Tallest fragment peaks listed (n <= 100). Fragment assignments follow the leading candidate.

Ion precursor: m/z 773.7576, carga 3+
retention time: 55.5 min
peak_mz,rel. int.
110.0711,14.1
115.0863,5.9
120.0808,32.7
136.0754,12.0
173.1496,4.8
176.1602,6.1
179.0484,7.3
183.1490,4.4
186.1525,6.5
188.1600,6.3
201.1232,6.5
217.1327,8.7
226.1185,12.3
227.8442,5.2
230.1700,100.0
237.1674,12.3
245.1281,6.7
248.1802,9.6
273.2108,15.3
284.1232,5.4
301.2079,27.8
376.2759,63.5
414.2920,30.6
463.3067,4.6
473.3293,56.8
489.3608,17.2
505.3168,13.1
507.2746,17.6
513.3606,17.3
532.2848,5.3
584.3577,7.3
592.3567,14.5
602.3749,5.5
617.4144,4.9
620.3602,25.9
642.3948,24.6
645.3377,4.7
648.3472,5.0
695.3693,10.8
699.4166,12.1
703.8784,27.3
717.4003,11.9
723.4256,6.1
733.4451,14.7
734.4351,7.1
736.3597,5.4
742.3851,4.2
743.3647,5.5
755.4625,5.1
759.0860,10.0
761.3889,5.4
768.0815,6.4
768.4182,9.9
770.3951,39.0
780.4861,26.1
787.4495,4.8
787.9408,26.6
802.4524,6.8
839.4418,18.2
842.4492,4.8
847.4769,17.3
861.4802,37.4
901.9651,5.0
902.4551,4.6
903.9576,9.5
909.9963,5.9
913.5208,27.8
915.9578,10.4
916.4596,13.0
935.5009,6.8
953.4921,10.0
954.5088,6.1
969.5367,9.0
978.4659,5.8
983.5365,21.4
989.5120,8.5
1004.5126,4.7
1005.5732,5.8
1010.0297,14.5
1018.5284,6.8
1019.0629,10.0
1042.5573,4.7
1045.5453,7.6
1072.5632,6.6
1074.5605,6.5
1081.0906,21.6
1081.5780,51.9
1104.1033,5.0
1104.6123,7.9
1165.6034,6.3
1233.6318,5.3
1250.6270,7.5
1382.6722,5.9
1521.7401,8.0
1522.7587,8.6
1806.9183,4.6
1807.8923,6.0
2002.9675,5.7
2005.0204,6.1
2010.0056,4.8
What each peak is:
376.2759 → y1 +K[+229.1629]
489.3608 → y2 +I
617.4144 → y3 +Q
780.4861 → y4 +Y
1018.5284 → y6 +TD[+21.9819]
1165.6034 → y7 +F
703.8784 → y9(2+) +QL
761.3889 → y10(2+) +D
839.4418 → y12(2+) +GV
1806.9183 → y13 +E
903.9576 → y13(2+)
953.4921 → y14(2+) +V
1010.0297 → y15(2+) +L
301.2079 → b1 +[+229.1629]-A
414.2920 → b2 +L
513.3606 → b3 +V
642.3948 → b4 +E
699.4166 → b5 +G
913.5208 → b7 +VD
695.3693 → y9-NH3(2+)
1522.7587 → b12-NH3
273.2108 → a1
768.0815 → precursor-NH3(3+)
120.0808 → immonium F
136.0754 → immonium Y
230.1700 → intact tag
768.4182 → precursor-NH3(3+) 13C
Possible sequences:
- [+229.1629]-ALVEGVDQLFTDYQIK[+229.1629] with a sodium ion in place of a proton (+21.982 Da) (unlocalised) (90%)
From protein: Complement C5 (C5, P01031) | Position in protein: 1441-1456

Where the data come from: Taxonomy: Homo sapiens. Experimental condition: material: vitreous humor. Peptides were produced with trypsin as the protease. Tandem mass spectra were obtained on Orbitrap Exploris 480 by means of HCD fragmentation.